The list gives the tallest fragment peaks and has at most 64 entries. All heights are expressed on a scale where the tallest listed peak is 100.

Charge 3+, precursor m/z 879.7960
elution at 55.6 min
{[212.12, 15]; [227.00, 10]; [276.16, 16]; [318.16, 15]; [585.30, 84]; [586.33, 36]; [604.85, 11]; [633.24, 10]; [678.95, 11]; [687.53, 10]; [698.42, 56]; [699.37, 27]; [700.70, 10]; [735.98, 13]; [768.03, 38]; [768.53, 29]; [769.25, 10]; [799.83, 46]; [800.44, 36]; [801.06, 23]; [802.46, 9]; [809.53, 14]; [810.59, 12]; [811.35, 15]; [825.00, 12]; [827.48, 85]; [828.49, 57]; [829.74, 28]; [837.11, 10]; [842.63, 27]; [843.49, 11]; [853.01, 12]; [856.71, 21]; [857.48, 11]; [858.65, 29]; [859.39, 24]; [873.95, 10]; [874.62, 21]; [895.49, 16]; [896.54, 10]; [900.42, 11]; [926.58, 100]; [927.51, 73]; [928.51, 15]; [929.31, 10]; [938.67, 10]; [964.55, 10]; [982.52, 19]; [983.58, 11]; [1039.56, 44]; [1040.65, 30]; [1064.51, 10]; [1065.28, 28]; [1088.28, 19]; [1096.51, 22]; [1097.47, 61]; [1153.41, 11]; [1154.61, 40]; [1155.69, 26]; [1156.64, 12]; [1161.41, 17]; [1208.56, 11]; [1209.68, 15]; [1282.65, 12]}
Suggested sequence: GIM[+15.9949]KPRPVSPEM[+15.9949]QDIVELPEIAR
P(correct): 0.99
Modified residues: oxidation on M3 and oxidation on M12
Monoisotopic mass: 2636.3666 Da
Backbone bonds with an ion: 12 of 22
Precursor neutral mass: 2636.366 Da
Fragment annotation: {"926.58": "y8", "827.48": "y7", "585.30": "y5", "927.51": "y8 iso1", "698.42": "y6", "799.83": "b14 2+", "1039.56": "y9", "1154.61": "y10", "586.33": "y5 iso1", "1040.65": "y9 iso1", "1155.69": "y10 iso1", "1096.51": "y19 2+", "856.71": "b15 2+", "982.52": "b9", "895.49": "b8", "318.16": "b3", "1282.65": "y11", "983.58": "b9 iso1", "1208.56": "b11", "604.85": "b11 2+", "873.95": "p-H2O 3+", "896.54": "b8 iso1", "964.55": "b9-H2O"}

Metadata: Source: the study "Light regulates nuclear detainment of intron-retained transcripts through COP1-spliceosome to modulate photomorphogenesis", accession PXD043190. Species sampled: Arabidopsis thaliana. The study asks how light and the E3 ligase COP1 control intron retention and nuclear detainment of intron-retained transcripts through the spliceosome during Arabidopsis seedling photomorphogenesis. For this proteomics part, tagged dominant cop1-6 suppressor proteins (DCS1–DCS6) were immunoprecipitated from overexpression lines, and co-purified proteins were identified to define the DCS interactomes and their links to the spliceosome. Experimental condition: genotype: DCS6 overexpression (YFP tag); treatment: immunoprecipitation bait DCS6 (YFP tag). The protease used was trypsin. Instrument = Orbitrap Fusion; fragmentation = HCD. The fragment scans are low resolution (about ±0.5 m/z).